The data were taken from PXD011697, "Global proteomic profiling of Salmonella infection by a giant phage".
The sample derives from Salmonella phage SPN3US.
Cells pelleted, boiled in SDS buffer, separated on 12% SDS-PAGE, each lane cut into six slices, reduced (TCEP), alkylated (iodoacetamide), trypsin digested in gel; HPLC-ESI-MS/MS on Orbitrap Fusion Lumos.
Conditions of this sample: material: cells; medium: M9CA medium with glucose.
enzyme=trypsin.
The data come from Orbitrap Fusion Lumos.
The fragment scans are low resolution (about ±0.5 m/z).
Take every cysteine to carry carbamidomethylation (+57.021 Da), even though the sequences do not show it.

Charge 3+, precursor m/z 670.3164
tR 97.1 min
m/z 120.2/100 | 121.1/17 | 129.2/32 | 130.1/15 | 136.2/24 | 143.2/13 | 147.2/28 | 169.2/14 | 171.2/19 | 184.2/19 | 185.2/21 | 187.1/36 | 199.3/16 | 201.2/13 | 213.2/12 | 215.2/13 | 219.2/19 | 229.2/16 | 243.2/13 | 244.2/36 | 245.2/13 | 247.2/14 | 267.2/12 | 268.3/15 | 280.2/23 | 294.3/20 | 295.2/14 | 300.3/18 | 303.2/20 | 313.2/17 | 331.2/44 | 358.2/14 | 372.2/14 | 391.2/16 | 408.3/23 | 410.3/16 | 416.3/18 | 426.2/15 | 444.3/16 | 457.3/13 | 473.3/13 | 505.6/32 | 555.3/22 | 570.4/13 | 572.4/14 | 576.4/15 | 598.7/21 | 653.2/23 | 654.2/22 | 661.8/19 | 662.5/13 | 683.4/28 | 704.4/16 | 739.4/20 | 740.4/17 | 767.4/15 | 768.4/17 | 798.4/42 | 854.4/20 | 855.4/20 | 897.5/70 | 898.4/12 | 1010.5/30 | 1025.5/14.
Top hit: MYVDEIFSGLDYANFPK
Confidence in the match: tentative
Alternative assignments: M(ox)YVDEIFAGLDYANFPK (tentative)
The evidence is split between these peptides.
Labelled peaks (first sequence): 120.2 -> immonium F; 244.2 -> y2; 129.2 -> y1-18; 147.2 -> y1; 136.2 -> immonium Y; 854.4 -> y7; 739.4 -> y6; 391.2 -> y3; 576.4 -> y5; 267.2 -> a2